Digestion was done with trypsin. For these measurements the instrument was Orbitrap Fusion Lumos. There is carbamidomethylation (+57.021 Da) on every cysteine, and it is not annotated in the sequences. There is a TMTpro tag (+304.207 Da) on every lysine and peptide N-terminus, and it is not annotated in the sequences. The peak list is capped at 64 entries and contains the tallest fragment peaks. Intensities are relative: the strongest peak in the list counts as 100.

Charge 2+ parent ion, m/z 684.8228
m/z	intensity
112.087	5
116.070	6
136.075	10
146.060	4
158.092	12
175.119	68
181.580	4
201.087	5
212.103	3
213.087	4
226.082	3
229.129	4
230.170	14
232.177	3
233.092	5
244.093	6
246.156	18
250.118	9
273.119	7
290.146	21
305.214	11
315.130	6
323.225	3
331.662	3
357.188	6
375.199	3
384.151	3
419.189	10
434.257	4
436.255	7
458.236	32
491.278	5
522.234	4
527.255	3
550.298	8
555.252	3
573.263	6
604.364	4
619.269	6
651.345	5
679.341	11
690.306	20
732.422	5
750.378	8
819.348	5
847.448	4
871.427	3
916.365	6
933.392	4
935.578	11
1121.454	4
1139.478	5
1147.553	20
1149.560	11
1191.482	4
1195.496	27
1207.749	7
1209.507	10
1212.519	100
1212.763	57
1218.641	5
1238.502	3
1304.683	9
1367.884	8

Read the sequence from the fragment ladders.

The precursor has m/z 684.8228 and charge 2+, which gives a neutral mass of 1367.631 Da.

For the y series, read from the C-terminus and start from water plus a proton (19.018):
y1 175.119: +156.101 = R
y2 290.146: +115.027 = D
y3 419.189: +129.043 = E
y5 619.269: +200.080 = perhaps A + E (order unknown)
y6 690.306: +71.037 = A
y7 819.348: +129.042 = E
y8 933.392: +114.044 = N
Mass difference, last y ion to MH+: 435.25 = M with the terminal +304.21

The b series goes from the N-terminus, and its starting value is a proton (1.007):
b1 436.255: +435.248 = M with the terminal +304.21
b2 550.298: +114.043 = N
b3 679.341: +129.043 = E
b4 750.378: +71.037 = A

Partial sequence: MNEA[200.080 Da]EDR.

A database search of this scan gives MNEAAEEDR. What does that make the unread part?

200.080: AE, 200.080 by calculation
The peptide's calculated mass is 1367.631 Da.

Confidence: secure
Fragment matches: Imm-R-NH3 112.087; y(1)-NH3 158.092; y(1) 175.119; y(2)-NH3 273.119; y(2) 290.146; tag ion 305.214; int. NEA 315.130; y(3) 419.189; b(1) 436.255; b(2) 550.298; y(5) 619.269; a(3) 651.345; b(3) 679.341; y(6) 690.306; b(4) 750.378; y(7) 819.348; y(8)-NH3 916.365; y(8) 933.392